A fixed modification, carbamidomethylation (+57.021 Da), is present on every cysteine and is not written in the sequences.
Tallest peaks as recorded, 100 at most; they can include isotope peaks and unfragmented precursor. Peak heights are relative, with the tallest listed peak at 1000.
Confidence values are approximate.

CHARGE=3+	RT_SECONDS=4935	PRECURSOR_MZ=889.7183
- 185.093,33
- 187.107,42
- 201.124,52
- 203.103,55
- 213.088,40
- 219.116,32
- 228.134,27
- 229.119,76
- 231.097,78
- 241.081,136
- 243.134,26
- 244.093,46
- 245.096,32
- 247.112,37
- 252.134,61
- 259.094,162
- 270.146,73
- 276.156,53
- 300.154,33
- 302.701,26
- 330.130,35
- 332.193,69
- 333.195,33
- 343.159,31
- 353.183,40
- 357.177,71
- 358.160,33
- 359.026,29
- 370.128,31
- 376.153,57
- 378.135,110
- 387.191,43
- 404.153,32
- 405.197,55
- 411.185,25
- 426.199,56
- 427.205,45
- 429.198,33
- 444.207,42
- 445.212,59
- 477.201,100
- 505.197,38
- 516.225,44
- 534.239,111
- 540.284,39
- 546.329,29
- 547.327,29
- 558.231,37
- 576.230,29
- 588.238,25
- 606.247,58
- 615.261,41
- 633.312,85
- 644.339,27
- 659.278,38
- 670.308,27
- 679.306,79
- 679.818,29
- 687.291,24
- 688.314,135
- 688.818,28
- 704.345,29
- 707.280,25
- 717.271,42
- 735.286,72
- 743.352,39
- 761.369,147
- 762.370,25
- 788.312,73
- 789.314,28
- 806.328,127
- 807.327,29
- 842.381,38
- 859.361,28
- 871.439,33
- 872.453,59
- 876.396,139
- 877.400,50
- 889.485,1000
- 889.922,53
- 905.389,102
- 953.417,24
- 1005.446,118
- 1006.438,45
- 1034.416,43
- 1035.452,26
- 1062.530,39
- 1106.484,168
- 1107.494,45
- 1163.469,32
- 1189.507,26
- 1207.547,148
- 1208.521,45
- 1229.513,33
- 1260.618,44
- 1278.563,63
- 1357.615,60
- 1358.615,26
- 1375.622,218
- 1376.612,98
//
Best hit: TEM(+15.99)VEEAVEEEPATTEDGAVEEEK [secure, 99%]
Formula: C108H171N25O51S | Calculated mass: 2666.1276 Da | Matched intensity: 61% | Protein: Endoplasmin homolog (enpl-1, Q22235) | Location: 274-297 | Protein's organism: Caenorhabditis elegans | Stretches of unproven order: T1-E2, E23-K24
Labelled peaks: y2 = 276.156, y3 = 405.197, y3++ = 203.103, y4 = 534.239, y5 = 633.312, y6 = 704.345, y7 = 761.369, y8 = 876.396, y9 = 1005.446, y10 = 1106.484, y11 = 1207.547, y12 = 1278.563, y13 = 1375.622, y13++ = 688.314, b2 = 231.097, b3 = 378.135, b4 = 477.201, b5 = 606.247, b6 = 735.286, b7 = 806.328, b8 = 905.389, b10 = 1163.469, y3-H2O = 387.191, y4-H2O = 516.225, y7-H2O = 743.352, y8-NH3 = 859.361, y11-H2O = 1189.507, y13-H2O = 1357.615, y13-H2O++ = 679.306, b2-H2O = 213.088, b5-H2O = 588.238, b6-H2O = 717.271, b7-H2O = 788.312, a8 = 877.400, VE-CO internal = 201.124, M(+15.99)V-CO internal = 219.116, GAV internal = 228.134, VE internal = 229.119, EE-H2O internal = 241.081, DGA internal = 244.093, M(+15.99)V internal = 247.112, PAT-H2O internal = 252.134, EE internal = 259.094, PAT internal = 270.146, EAV internal = 300.154, EEA internal = 330.130, DGAV internal = 343.159, GAVE internal = 357.177, VEE internal = 358.160, EM(+15.99)V internal = 376.153, VEEA internal = 429.198, EM(+15.99)VE internal = 505.197, PATTED internal = 615.261, y13++ isotope = 688.818, y7 isotope = 762.370, b7-H2O isotope = 789.314, b7 isotope = 807.327, y10 isotope = 1107.494, y13-H2O isotope = 1358.615

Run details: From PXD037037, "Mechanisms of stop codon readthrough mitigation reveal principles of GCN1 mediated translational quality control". Organisms in this study: Caenorhabditis elegans and Homo sapiens. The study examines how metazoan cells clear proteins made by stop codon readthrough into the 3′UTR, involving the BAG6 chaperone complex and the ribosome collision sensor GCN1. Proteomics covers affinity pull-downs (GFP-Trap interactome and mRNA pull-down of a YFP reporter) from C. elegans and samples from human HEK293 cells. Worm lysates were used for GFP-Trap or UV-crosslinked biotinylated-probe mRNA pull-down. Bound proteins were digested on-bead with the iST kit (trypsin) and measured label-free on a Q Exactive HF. Protein cleavage by trypsin. Fragmentation: HCD; instrument: Q Exactive HF.